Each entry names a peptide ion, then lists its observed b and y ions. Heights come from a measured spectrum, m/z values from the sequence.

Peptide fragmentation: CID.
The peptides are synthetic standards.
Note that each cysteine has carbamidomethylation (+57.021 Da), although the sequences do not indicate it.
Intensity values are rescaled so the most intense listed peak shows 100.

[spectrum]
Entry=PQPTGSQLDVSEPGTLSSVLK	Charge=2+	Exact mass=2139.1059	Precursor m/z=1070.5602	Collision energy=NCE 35
m/z  I  Annotation
323.171  1  b3
359.265  1  y3
424.219  1  b4
446.297  1  y4
481.241  1  b5
533.329  3  y5
559.309  1  y11^2
568.273  1  b6
646.413  2  y6
666.356  1  y13^2
696.331  2  b7
747.461  1  y7
786.928  1  y15^2
804.483  1  y8
809.415  4  b8
830.444  1  y16^2
858.954  1  y17^2
901.535  53  y9
909.478  1  y18^2
924.442  12  b9
958.005  100  y19^2
1022.034  1  y20^2
1023.511  9  b10
1030.578  9  y10
1110.543  2  b11
1117.610  27  y11
1216.678  18  y12
1239.585  20  b12
1331.705  15  y13
1336.638  1  b13
1393.659  1  b14
1444.789  9  y14
1494.707  1  b15
1572.848  3  y15
1607.791  2  b16
1659.880  2  y16
1694.823  1  b17
1716.901  4  y17
1781.855  1  b18
1817.949  1  y18
1880.924  1  b19
1915.002  9  y19
1994.008  1  b20

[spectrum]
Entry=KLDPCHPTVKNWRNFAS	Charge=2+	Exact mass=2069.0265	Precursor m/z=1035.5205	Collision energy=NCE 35
m/z  I  Annotation
324.155  1  y3
357.213  3  b3
438.198  1  y4
454.266  1  b4
475.232  1  b8^2
524.766  1  b9^2
561.296  1  y9^2
594.299  1  y5
611.820  1  y10^2
614.297  1  b5
660.346  1  y11^2
728.876  4  y12^2
751.356  5  b6
780.379  2  y6
808.891  1  y13^2
816.925  1  b13^2
857.418  100  y14^2
873.946  1  b14^2
894.422  5  y7
914.931  5  y15^2
947.481  2  b15^2
949.456  1  b8
971.473  4  y16^2
982.999  8  b16^2
1022.517  4  y8
1048.524  1  b9
1121.585  2  y9
1176.619  2  b10
1222.633  2  y10
1290.662  1  b11
1319.686  22  y11
1456.744  3  y12
1476.742  1  b12
1616.775  1  y13
1632.843  1  b13
1713.828  10  y14
1828.855  1  y15
1941.939  1  y16

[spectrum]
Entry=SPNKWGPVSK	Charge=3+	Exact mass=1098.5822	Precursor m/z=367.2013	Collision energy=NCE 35
m/z  I  Annotation
147.113  3  y1
167.110  1  y3^2
185.092  13  b2
214.119  1  b4^2
215.637  29  y4^2
234.145  6  y2
244.147  10  y5^2
299.135  2  b3
307.158  15  b5^2
333.213  10  y3
335.669  27  b6^2
337.187  11  y6^2
384.195  2  b7^2
401.235  9  y7^2
427.230  6  b4
430.266  28  y4
433.730  2  b8^2
458.256  100  y8^2
477.246  4  b9^2
487.287  18  y5
506.782  32  y9^2
613.309  3  b5
670.331  9  b6
673.367  7  y6
767.383  1  b7
801.462  1  y7
866.452  1  b8
915.505  1  y8

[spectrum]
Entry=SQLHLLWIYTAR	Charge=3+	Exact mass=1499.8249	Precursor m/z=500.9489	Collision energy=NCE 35
m/z  I  Annotation
174.106  1  y3^2
175.119  2  y1
216.098  3  b2
246.156  7  y2
255.637  13  y4^2
290.166  1  b5^2
312.179  18  y5^2
329.182  2  b3
347.204  33  y3
405.219  14  y6^2
439.748  41  b7^2
461.761  1  y7^2
466.241  3  b4
496.290  1  b8^2
510.267  100  y4
518.303  1  y8^2
577.821  13  b9^2
579.325  3  b5
586.832  1  y9^2
623.351  22  y5
628.345  8  b10^2
643.374  7  y10^2
692.409  14  b6
707.404  1  y11^2
809.430  6  y6
878.488  33  b7
922.515  1  y7
991.572  10  b8
1035.599  1  y8
1154.636  1  b9

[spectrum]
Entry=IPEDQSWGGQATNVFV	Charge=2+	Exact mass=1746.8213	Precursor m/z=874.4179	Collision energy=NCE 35
m/z  I  Annotation
265.155  19  y2
340.187  2  b3
364.223  5  y3
455.214  3  b4
478.266  8  y4
579.314  9  y5
583.272  16  b5
650.351  12  y6
670.304  18  b6
778.409  7  y7
835.431  15  y8
856.384  100  b7
892.452  27  y9
913.405  8  b8
970.427  6  b9
1078.532  15  y10
1098.485  29  b10
1165.564  13  y11
1169.522  22  b11
1270.570  20  b12
1293.622  2  y12
1384.613  16  b13
1408.649  2  y13
1483.681  82  b14
1537.692  1  y14
1630.750  1  b15

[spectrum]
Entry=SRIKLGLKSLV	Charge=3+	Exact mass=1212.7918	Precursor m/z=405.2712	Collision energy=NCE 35
m/z  I  Annotation
118.086  3  y1
179.116  1  b3^2
231.170  2  y2
243.163  2  b4^2
244.140  5  b2
280.194  1  y5^2
299.705  25  b5^2
318.202  1  y3
328.216  18  b6^2
357.224  49  b3
365.247  9  y7^2
384.758  15  b7^2
429.295  1  y8^2
446.297  3  y4
448.806  14  b8^2
485.319  28  b4
492.322  7  b9^2
548.864  100  b10^2
559.381  4  y5
563.887  1  y10^2
598.404  3  b5
616.403  20  y6
655.425  1  b6
729.487  3  y7
768.509  1  b7
857.582  1  y8
896.604  1  b8
970.666  1  y9

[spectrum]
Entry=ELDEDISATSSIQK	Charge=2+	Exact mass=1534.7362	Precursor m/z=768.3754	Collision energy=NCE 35
m/z  I  Annotation
243.134  1  b2
275.171  4  y2
358.161  2  b3
388.255  4  y3
411.222  1  y8^2
475.287  23  y4
487.203  3  b4
525.277  1  y10^2
562.320  31  y5
589.799  1  y11^2
602.230  9  b5
647.312  5  y12^2
663.367  43  y6
703.854  1  y13^2
715.314  30  b6
734.404  29  y7
802.346  8  b7
821.436  100  y8
873.384  10  b8
934.520  19  y9
974.431  11  b9
1049.547  17  y10
1061.463  5  b10
1148.495  2  b11
1178.590  5  y11
1261.579  2  b12
1293.617  9  y12
1389.638  7  b13
1406.701  1  y13

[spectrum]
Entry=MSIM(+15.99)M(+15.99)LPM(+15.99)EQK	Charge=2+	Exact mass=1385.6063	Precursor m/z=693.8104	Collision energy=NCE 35
m/z  I  Annotation
219.080  1  b2
275.171  3  y2
324.655  1  y5^2
332.164  2  b3
381.197  1  y6^2
404.214  4  y3
454.714  1  y7^2
479.199  7  b4
528.232  20  y8^2
551.249  3  y4
584.774  31  y9^2
626.235  5  b5
628.290  10  y10^2
648.302  100  y5
739.319  25  b6
761.386  19  y6
836.371  2  b7
908.422  24  y7
983.407  7  b8
1055.457  18  y8
1112.449  7  b9
1168.541  2  y9
1240.508  9  b10
1255.573  1  y10

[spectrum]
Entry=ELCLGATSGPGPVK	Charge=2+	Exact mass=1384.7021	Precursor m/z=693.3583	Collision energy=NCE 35
m/z  I  Annotation
243.134  2  b2
246.181  2  y2
321.184  1  y7^2
343.234  5  y3
400.255  9  y4
403.165  15  b3
407.227  6  y9^2
492.280  2  y11^2
497.308  22  y5
516.249  11  b4
554.330  50  y6
572.295  54  y12^2
628.837  7  y13^2
641.362  39  y7
644.307  20  b6
742.409  63  y8
745.355  9  b7
813.446  28  y9
832.387  14  b8
870.468  100  y10
889.408  7  b9
983.552  32  y11
986.461  1  b10
1043.483  3  b11
1140.535  1  b12
1143.583  9  y12
1239.604  10  b13
1256.667  1  y13

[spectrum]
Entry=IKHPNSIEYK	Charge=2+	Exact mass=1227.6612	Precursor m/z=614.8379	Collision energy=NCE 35
m/z  I  Annotation
242.186  17  b2
295.674  1  b5^2
310.176  19  y2
320.171  1  y5^2
339.190  1  b6^2
377.193  1  y6^2
379.245  10  b3
395.732  1  b7^2
425.719  2  y7^2
439.219  1  y3
460.253  1  b8^2
476.298  1  b4
494.248  100  y8^2
541.785  3  b9^2
552.303  1  y4
558.296  9  y9^2
590.341  1  b5
639.335  1  y5
677.373  1  b6
753.378  6  y6
790.457  2  b7
850.430  93  y7
919.500  21  b8
987.489  67  y8
1082.563  5  b9
1115.584  1  y9